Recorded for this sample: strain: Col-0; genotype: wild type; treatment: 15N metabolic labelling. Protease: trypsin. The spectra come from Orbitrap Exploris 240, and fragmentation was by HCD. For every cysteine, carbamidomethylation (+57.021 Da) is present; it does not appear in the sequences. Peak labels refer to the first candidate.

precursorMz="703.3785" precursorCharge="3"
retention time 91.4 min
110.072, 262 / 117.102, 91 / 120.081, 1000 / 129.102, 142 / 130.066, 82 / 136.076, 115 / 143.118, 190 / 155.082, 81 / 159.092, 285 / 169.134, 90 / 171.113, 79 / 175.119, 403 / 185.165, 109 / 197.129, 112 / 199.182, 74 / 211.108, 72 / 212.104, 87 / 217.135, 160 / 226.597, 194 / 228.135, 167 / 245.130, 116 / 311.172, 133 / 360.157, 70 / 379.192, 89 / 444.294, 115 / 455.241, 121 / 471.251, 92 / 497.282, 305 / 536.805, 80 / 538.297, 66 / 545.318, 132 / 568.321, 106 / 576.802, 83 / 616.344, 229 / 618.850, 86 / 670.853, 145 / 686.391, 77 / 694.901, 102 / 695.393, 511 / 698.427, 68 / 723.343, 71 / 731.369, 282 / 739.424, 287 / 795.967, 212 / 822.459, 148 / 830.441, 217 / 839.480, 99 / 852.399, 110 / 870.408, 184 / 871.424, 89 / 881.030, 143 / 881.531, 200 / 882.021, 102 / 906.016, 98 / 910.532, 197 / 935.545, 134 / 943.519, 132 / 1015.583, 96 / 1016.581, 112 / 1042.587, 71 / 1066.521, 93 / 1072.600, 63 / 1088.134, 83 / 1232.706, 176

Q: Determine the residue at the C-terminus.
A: Arginine, i.e. R.

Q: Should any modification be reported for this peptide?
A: No, none.

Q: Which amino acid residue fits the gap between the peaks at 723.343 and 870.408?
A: Gap of 147.065 observed, consistent with residue mass 147.068 for phenylalanine (F).

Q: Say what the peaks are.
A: 175.119 = y1 | 444.294 = y4 | 616.344 = y6 | 731.369 = y7 | 830.441 = y8 | 943.519 = y9 | 1042.587 = y10 | 723.343 = b6 | 870.408 = b7 | 1066.521 = b9 | 852.399 = b7-H2O | 171.113 = a2 | 120.081 = Imm-F

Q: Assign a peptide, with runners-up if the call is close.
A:
1) PTFFETFPVVLVDGDGIVR	secure, 99%

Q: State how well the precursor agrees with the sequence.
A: Compared with the calculated m/z (703.3736), the error amounts to +7.0 ppm.